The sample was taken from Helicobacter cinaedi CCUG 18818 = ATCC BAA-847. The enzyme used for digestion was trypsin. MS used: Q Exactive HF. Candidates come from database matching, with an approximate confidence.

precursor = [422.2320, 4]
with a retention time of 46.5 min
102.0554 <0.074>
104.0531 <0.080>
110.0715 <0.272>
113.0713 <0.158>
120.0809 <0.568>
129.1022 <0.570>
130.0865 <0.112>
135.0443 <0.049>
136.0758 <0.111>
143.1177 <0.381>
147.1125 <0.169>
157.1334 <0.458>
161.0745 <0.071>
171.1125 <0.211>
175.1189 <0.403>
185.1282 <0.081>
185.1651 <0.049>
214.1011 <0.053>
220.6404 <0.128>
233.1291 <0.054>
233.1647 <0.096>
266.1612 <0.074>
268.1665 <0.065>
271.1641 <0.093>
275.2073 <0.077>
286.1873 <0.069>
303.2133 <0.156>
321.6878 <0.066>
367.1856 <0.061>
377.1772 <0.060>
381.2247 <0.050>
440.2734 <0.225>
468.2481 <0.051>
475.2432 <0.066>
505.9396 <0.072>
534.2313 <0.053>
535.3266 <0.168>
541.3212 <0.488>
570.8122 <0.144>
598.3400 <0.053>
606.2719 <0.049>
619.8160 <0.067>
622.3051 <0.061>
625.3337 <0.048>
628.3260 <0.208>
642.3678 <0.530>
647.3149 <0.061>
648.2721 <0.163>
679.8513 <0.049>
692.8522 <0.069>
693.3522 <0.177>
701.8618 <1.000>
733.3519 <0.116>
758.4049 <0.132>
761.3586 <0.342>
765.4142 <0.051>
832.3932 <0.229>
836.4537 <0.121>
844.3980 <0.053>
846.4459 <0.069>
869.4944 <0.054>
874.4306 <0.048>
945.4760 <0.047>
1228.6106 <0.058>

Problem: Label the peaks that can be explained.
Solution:
m/z 175.1189: y1 +R
m/z 303.2133: y2 +K
m/z 440.2734: y3 +H
m/z 220.6404: y3 2+
m/z 541.3212: y4 +T
m/z 271.1641: y4 2+
m/z 642.3678: y5 +T
m/z 321.6878: y5 2+
m/z 869.4944: y7 +NI
m/z 570.8122: y9 2+ +RD
m/z 628.3260: y10 2+ +D
m/z 701.8618: y11 2+ +F
m/z 468.2481: y11 3+
m/z 758.4049: y12 2+ +L
m/z 505.9396: y12 3+
m/z 171.1125: b2 +VA
m/z 286.1873: y2-NH3
m/z 619.8160: y10-NH3 2+
m/z 692.8522: y11-H2O 2+
m/z 693.3522: y11-NH3 2+
m/z 143.1177: a2
m/z 157.1334: int. AL-CO
m/z 185.1282: int. AL
m/z 266.1612: int. HK
m/z 534.2313: int. FDRD
m/z 110.0715: Imm-H
m/z 120.0809: Imm-F

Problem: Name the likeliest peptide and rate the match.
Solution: VALFDRDNITTHKR [99%]

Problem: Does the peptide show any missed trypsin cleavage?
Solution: 2 missed: after R6 and K13.

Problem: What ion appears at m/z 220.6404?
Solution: mz=220.6404; ion=y3 2+; description=the last 3 residues (HKR), charge 2+

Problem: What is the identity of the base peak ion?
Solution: The ion at m/z 701.8618 is y11 2+, corresponding to the last 11 residues (FDRDNITTHKR), charge 2+.